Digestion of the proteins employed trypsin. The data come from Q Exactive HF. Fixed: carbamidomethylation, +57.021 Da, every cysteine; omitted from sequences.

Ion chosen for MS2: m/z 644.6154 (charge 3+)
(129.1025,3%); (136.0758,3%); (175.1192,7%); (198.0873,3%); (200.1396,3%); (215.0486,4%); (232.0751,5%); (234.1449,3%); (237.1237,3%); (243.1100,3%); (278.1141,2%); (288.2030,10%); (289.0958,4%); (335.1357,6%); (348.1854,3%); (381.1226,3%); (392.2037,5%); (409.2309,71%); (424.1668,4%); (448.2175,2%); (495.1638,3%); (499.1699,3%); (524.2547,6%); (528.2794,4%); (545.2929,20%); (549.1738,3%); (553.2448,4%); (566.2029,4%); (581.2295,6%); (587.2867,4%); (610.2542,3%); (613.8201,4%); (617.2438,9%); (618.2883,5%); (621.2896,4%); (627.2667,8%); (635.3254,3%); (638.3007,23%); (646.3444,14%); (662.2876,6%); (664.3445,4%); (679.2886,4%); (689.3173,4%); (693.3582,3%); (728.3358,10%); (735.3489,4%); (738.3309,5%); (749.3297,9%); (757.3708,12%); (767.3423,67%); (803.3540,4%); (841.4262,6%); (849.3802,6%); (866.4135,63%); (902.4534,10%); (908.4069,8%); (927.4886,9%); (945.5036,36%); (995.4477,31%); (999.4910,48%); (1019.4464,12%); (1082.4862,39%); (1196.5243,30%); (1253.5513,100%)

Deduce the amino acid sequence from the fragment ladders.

The precursor appears at m/z 644.6154 with charge 3+; its neutral mass is 1930.824 Da.

Reading the y ions from the C-terminus, with water plus a proton (19.018) as the start:
y1 175.1192: +156.1014 = R
y3 409.2309: +234.1117 = maybe A + Y, or F + S, or H + P; order not shown
y4 524.2547: +115.0238 = D
y5 638.3007: +114.0460 = N
y6 767.3423: +129.0416 = E
y7 866.4135: +99.0712 = V
y8 995.4477: +129.0342 = E
y9 1082.4862: +87.0385 = S
y10 1196.5243: +114.0381 = N
y11 1253.5513: +57.0270 = G
The whole peptide (MH+) lies 678.28 above the last y ion, matching unidentified residues

b series | from N-terminus | start H+ (1.007):
b2 232.0751: +231.0678 = maybe A + C(+57.02); order not shown
b3 289.0958: +57.0207 = G
b5 566.2029: +277.1071 = maybe N + Y; order not shown
b6 679.2886: +113.0857 = L/I

Result: (231.0678 Da)G(277.1071 Da)LGNSEVEND(234.1117 Da)R, incomplete where a mass is shown. Mass does not tell L from I, so L stands for either.

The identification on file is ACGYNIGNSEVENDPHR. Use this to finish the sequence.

231.0678 = AC(cam) (calculated 231.068)
277.1071 = YN (calculated 277.106)
234.1117 = PH (calculated 234.112)
Calculated mass 1930.823 Da; observed 1930.824 Da.

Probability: 99%
Annotated peaks: 175.1192 -> y1, 409.2309 -> y3, 524.2547 -> y4, 638.3007 -> y5, 767.3423 -> y6, 866.4135 -> y7, 995.4477 -> y8, 1082.4862 -> y9, 1196.5243 -> y10, 1253.5513 -> y11, 232.0751 -> b2, 289.0958 -> b3, 566.2029 -> b5, 679.2886 -> b6, 392.2037 -> y3-17, 749.3297 -> y6-18, 849.3802 -> y7-17, 549.1738 -> b5-17, 278.1141 -> YN internal, 335.1357 -> GYN internal, 381.1226 -> CGY internal, 448.2175 -> GYNI internal, 495.1638 -> CGYN internal, 136.0758 -> imm. Y